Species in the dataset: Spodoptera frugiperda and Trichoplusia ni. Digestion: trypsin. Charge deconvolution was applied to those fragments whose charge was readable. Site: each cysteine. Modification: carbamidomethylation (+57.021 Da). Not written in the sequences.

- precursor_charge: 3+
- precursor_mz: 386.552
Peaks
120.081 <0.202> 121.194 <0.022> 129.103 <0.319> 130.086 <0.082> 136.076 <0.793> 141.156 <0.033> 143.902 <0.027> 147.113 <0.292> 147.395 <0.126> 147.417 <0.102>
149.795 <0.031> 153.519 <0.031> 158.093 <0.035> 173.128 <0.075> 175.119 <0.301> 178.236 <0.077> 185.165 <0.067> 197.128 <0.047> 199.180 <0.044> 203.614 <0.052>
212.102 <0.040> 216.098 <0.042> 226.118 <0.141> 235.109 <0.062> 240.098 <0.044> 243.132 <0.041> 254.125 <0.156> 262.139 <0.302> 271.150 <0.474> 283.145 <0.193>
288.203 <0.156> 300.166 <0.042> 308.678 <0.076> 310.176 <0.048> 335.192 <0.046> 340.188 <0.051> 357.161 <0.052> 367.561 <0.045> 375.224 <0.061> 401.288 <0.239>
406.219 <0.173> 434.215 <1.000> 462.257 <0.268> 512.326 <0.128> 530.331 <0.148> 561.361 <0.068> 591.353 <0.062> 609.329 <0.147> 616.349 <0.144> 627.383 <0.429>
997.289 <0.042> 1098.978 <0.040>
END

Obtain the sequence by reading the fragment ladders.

The neutral mass is 1156.634 Da for the 3+ precursor at m/z 386.552.

For the y series, read from the C-terminus and start from water plus a proton (19.018):
y1 175.119: +156.101 = R
y2 288.203: +113.084 = L/I
y3 401.288: +113.085 = L/I
y4 530.331: +129.043 = E
y5 627.383: +97.052 = P
Difference between MH+ and the last y ion: 530.26 = unidentified residues

We read the b series from the N-terminus, starting from a proton (1.007):
b2 271.150: +270.143 = a gap that could be N + R
b3 434.215: +163.065 = Y

b 434.215 plus y 627.383 differs from the neutral mass plus two protons by 97.05 = P

That gives [gap 270.143]YPPELLR; these steps do not settle the rest. L = Leu or Ile.

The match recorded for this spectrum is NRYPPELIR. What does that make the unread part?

NR accounts for the 270.143 gap (calc. 270.144).
Calculated mass 1156.635 Da; observed 1156.634 Da.

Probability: 99%
Matched peaks: 136.076 immonium Y, 158.093 y1-NH3, 175.119 y1, 254.125 b2-NH3, 271.150 b2, 288.203 y2, 340.188 PEL internal, 401.288 y3, 406.219 a3, 434.215 b3, 530.331 y4, 627.383 y5